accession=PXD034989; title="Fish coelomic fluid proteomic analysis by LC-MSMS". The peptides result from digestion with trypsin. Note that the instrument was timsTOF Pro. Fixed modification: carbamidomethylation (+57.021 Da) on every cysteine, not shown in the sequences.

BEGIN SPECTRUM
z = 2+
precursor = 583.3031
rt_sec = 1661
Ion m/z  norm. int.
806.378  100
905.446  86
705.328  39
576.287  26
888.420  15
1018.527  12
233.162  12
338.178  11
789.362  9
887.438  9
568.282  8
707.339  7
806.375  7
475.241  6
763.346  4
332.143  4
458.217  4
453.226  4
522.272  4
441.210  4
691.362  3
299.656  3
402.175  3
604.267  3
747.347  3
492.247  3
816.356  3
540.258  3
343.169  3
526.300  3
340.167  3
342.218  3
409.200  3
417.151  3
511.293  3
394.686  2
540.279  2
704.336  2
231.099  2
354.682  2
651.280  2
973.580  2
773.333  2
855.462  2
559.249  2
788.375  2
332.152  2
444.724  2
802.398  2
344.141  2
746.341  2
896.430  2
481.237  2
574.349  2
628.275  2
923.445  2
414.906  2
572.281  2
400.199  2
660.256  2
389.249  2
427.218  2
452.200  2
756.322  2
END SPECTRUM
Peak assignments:
y2: 338.18
y3: 475.24
y4: 576.29
y5: 705.33
y6: 806.38
y7: 905.45
y7++: 453.23
y8: 1018.53
b6: 691.36
y3-NH3: 458.22
y6-H2O++: 394.69
y7-H2O: 887.44
y7-NH3: 888.42
b3-H2O: 342.22
a2: 233.16
internal TE: 231.10
internal TET: 332.14
internal THY: 402.18
Likeliest peptide: FLVTETHYR
ID confidence: very high
Also possible: none found
Modifications: none
Formula: C54H80N14O15
Calculated monoisotopic mass: 1164.5928 Da
Precursor neutral mass: 1164.592 Da
Stretches of unproven order: Y8-R9